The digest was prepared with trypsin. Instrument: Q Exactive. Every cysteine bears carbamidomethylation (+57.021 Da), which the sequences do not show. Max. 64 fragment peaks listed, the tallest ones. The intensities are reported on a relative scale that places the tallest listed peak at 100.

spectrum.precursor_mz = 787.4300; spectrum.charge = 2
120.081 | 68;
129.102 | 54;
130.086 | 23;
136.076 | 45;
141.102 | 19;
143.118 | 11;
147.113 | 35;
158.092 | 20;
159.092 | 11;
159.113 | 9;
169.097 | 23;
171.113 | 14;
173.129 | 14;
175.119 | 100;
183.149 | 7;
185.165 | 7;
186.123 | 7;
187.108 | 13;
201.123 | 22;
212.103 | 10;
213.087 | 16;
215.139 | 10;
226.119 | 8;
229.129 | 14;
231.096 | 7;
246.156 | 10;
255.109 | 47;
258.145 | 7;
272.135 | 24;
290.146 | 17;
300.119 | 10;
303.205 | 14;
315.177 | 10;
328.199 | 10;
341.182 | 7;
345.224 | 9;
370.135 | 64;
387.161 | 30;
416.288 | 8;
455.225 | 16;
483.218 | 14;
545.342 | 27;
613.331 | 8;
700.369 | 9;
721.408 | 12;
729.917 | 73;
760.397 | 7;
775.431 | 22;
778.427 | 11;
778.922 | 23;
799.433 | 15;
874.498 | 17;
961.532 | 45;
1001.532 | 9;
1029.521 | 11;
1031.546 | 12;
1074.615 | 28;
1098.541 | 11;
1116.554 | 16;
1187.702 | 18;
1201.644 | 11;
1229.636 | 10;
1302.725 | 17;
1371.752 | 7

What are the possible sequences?
DRDILSVTESIVAR
Conf.: 99%

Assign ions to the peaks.
175.119  y1
729.917  y13++
370.135  b3-NH3
255.109  b2-NH3
961.532  y9
387.161  b3
1074.615  y10
545.342  y5
272.135  b2
778.922  p-NH3++
169.097  internal SV-H2O
201.123  internal LS
775.431  y7
158.092  y1-NH3
1187.702  y11
874.498  y8
1302.725  y12
1116.554  b10
213.087  internal TE-H2O
799.433  b7
229.129  y2-NH3
171.113  internal VA
483.218  b4-NH3
173.129  internal LS-CO
187.108  internal SV
721.408  y13-NH3++
778.427  p-H2O++
1201.644  a11
143.118  internal VA-CO
1098.541  b10-H2O
1029.521  b9
246.156  y2
328.199  y3-NH3
1229.636  b11
159.113  internal SV-CO
1001.532  a9
345.224  y3
700.369  b6
613.331  b5
231.096  internal TE

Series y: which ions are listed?
y1, y2, y3, y5, y7, y8, y9, y10, y11, y12 and y13.

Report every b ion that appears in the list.
b2, b3, b5, b6, b7, b9, b10 and b11.

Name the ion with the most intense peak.
The peak at m/z 175.119 comes from y1, that is, the last residue (R), charge 1+.

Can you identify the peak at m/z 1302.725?
m/z 1302.725 is due to y12, that is, the last 12 residues (DILSVTESIVAR), charge 1+.